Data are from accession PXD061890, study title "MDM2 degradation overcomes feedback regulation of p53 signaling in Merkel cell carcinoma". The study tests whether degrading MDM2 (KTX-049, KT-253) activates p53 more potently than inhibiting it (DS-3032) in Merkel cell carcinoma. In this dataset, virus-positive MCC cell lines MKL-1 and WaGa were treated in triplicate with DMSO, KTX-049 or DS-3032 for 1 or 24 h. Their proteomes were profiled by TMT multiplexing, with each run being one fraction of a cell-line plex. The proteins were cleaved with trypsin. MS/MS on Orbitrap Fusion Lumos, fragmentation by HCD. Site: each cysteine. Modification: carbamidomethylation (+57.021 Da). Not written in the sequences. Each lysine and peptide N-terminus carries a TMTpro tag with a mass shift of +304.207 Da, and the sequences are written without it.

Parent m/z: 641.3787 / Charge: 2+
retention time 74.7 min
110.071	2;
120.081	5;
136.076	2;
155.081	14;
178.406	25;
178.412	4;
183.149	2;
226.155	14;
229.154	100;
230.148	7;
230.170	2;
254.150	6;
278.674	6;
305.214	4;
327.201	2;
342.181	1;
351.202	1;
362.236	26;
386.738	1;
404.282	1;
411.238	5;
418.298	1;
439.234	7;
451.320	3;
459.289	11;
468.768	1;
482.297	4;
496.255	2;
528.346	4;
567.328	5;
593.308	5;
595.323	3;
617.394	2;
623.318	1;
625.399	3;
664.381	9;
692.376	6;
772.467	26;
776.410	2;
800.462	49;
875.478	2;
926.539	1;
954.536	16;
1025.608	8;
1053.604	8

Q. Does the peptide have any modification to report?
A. No reportable modification.

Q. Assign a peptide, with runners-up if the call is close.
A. GPPPFPGVPL
P(correct): 95%

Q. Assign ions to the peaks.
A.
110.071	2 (?);
120.081	5 (imm F);
136.076	2 (?);
155.081	14 (int. PG);
178.406	25 (?);
178.412	4 (?);
183.149	2 (?);
226.155	14 (?);
229.154	100 (y2);
230.148	7 (?);
230.170	2 (?);
254.150	6 (int. PGV);
278.674	6 (?);
305.214	4 (intact tag);
327.201	2 (?);
342.181	1 (int. PPF);
351.202	1 (int. PGVP);
362.236	26 (b1);
386.738	1 (?);
404.282	1 (?);
411.238	5 (?);
418.298	1 (?);
439.234	7 (int. PPPF);
451.320	3 (?);
459.289	11 (b2);
468.768	1 (?);
482.297	4 (y5);
496.255	2 (int. PPFPG);
528.346	4 (a3);
567.328	5 (?);
593.308	5 (int. PPPFPG);
595.323	3 (int. PPFPGV);
617.394	2 (?);
623.318	1 (?);
625.399	3 (?);
664.381	9 (?);
692.376	6 (?);
772.467	26 (a5);
776.410	2 (?);
800.462	49 (b5);
875.478	2 (?);
926.539	1 (a7);
954.536	16 (b7);
1025.608	8 (a8);
1053.604	8 (b8)

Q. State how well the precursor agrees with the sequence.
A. Using the theoretical m/z of 641.3800, one obtains an error of -2.0 ppm.

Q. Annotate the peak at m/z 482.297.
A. It is y5 at m/z 482.297: the last 5 residues (PGVPL), charge 1+.

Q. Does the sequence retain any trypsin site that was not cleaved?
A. None.